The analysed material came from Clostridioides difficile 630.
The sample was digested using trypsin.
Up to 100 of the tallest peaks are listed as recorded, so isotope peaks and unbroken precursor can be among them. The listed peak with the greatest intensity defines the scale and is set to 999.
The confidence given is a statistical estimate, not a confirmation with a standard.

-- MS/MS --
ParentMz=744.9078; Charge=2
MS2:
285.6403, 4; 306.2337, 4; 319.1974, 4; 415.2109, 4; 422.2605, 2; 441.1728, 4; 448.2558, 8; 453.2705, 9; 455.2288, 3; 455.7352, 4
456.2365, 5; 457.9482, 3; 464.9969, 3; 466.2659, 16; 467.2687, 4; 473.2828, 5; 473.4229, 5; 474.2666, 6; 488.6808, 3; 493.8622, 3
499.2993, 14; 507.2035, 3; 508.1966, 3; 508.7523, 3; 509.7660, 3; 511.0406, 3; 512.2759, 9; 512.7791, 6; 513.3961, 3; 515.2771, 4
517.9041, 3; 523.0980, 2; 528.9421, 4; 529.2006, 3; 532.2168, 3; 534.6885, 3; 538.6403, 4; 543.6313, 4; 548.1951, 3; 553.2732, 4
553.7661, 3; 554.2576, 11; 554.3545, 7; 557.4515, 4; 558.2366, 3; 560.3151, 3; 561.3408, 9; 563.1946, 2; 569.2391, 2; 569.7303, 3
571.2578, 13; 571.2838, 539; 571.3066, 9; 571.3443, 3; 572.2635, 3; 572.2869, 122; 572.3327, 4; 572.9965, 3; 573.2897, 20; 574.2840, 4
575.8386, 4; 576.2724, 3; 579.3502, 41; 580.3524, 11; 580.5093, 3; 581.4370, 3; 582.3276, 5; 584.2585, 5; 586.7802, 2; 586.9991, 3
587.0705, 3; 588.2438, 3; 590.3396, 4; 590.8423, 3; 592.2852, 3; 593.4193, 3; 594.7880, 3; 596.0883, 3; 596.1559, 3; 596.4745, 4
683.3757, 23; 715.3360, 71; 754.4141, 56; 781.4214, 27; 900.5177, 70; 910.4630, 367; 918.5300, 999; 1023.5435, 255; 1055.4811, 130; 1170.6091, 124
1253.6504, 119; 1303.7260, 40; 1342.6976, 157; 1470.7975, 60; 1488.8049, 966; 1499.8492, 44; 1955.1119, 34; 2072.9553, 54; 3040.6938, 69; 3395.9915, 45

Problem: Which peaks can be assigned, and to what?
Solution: y3 = 319.1974; y4 = 466.2659; y5 = 579.3502; y8 = 918.5300; b5 = 571.2838; b7 = 781.4214; b8 = 910.4630; b8 2+ = 455.7352; b9 = 1023.5435; b9 2+ = 512.2759; b10 = 1170.6091; b12 = 1342.6976; y4-H2O = 448.2558; y5-H2O = 561.3408; y8-H2O = 900.5177; b5-H2O = 553.2732; b5-NH3 = 554.2576; b11-H2O = 1253.6504; precursor = 1488.8049; internal PLEI = 453.2705; b8 2+ M+1 = 456.2365; y4 M+1 = 467.2687; b9 2+ M+1 = 512.7791; y5 M+1 = 580.3524

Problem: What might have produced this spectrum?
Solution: IREGDPLEIFTAK
Conf.: high
Competing matches: n/a